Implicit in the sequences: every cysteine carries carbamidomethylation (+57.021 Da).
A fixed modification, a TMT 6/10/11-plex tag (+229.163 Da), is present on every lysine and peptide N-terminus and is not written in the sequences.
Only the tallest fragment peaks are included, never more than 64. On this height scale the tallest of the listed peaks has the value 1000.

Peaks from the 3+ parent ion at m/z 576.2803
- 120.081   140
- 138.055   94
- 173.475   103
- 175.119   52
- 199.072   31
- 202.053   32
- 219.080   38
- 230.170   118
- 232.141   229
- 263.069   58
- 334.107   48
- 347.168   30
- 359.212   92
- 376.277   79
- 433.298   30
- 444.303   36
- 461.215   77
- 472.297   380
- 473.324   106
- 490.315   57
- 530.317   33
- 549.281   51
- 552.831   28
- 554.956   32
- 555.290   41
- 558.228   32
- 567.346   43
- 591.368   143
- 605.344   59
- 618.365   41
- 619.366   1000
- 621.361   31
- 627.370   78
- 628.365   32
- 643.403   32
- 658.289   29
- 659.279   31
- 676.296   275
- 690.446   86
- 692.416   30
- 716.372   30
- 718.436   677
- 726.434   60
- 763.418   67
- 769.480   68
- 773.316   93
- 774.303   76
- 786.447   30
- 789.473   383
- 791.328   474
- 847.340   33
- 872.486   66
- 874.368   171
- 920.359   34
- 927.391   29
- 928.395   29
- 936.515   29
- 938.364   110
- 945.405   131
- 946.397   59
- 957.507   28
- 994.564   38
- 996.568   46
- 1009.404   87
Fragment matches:
175.12 → y1
232.14 → y2
347.17 → y3
461.22 → y4
676.30 → y6
791.33 → y7
938.36 → y8
1009.40 → y9
359.21 → b1
472.30 → b2
619.37 → b3
718.44 → b4
789.47 → b5
936.52 → b6
558.23 → y5-NH3
658.29 → y6-H2O
659.28 → y6-NH3
773.32 → y7-H2O
774.30 → y7-NH3
874.37 → y8-CH4SO
920.36 → y8-H2O
945.41 → y9-CH4SO
444.30 → a2
591.37 → a3
219.08 → internal AM(ox)
263.07 → internal M(ox)D
334.11 → internal AM(ox)D
120.08 → imm F
230.17 → whole tag
Candidate: ELFVAM(ox)DTNNDGR
Reliability: 99%
Modified residues: oxidation on M6
Molecular formula: C69[13C]4H116N19[15N]O26S
Monoisotopic mass: 1725.8195 Da
Precursor error: -0.2 ppm
Matched intensity: 75%
Bonds covered: 11 of 12
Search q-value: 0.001
Protein: Calcium-dependent protein kinase (CHLRE_13g571700v5, A8HSJ3)
Position in protein: 374-386

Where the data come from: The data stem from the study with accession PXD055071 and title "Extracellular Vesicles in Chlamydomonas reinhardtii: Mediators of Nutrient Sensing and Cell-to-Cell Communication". Species sampled: Chlamydomonas reinhardtii. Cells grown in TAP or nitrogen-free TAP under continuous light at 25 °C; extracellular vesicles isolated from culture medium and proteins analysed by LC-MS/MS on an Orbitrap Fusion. Conditions of this sample: material: extracellular vesicles from culture medium. The enzyme used for digestion was trypsin. Recorded with HCD fragmentation (instrument: Orbitrap Fusion).